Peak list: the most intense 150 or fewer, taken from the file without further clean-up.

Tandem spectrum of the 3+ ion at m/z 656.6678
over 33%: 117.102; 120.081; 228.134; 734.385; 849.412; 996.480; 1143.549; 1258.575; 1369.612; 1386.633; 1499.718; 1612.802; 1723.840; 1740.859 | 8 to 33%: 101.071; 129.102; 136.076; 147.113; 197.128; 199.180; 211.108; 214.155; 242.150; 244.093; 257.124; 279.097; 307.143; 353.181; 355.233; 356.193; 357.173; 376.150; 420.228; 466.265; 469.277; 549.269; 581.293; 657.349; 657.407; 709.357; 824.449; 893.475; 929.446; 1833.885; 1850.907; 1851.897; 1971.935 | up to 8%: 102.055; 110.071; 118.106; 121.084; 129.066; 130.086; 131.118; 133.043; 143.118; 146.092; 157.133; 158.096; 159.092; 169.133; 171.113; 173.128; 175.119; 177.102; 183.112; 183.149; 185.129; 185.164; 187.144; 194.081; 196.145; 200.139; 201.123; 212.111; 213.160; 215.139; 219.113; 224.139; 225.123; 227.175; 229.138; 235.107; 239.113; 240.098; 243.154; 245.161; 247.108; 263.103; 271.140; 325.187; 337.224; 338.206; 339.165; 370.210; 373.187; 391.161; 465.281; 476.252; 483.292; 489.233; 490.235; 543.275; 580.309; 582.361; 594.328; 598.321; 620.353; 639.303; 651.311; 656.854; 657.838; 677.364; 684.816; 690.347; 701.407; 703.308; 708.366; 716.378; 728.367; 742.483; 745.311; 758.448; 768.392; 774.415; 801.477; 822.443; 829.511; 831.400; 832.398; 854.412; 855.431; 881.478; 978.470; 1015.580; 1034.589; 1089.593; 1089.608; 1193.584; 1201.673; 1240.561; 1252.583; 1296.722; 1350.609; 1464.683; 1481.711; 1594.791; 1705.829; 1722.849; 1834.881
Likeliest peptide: VQQLLQDFFN(+0.98)GKELC(+57.02)K
Assignment confidence: 99%
Molecular formula: C88H138N22O27S; Theoretical neutral mass: 1966.9822 Da; Error: -0.3 ppm; Share of listed intensity explained: 69%; Bond coverage: 14 of 15
Fragment matches:
147.113	y1
307.143	y2
420.228	y3
549.269	y4
677.364	y5
734.385	y6
849.412	y7
996.480	y8
1143.549	y9
1258.575	y10
1386.633	y11
1499.718	y12
1612.802	y13
1740.859	y14
228.134	b2
356.193	b3
469.277	b4
582.361	b5
129.102	y1-H2O
130.086	y1-NH3
716.378	y6-H2O
831.400	y7-H2O
978.470	y8-H2O
490.235	y8-NH3++
1240.561	y10-H2O
1369.612	y11-NH3
684.816	y11-H2O++
1481.711	y12-H2O
1594.791	y13-H2O
1722.849	y14-H2O
1723.840	y14-NH3
1850.907	y15-H2O
211.108	b2-NH3
339.165	b3-NH3
200.139	a2
199.180	int(LL-CO)
214.155	int(QL-CO)
227.175	int(LL)
235.107	int(DF-CO)
242.150	int(QL)
244.093	int(QD)
257.124	int(QQ)
263.103	int(DF)
355.233	int(QLL)
357.173	int(LQD)
370.210	int(QQL)
391.161	int(QDF)
483.292	int(QQLL)
101.071	imm Q
102.055	imm E
120.081	imm F
133.043	imm C(cam)
121.084	imm F M+1
212.111	b2-NH3 M+1
229.138	b2 M+1
243.154	int(QL) M+1
1851.897	y15-H2O M+1

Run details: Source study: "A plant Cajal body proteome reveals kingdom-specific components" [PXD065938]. Organism(s): Nicotiana benthamiana. Recorded for this sample: material: leaf nuclear fractions and isolated Cajal bodies; extract: fluorescence-activated sorted nuclei and particles, crosslink reversed; method: label-free, Orbitrap Exploris 480, top20 HCD; pooled peak list. Digestion protease: trypsin. Where isotope peaks gave a fragment's charge, it was converted to its singly charged m/z.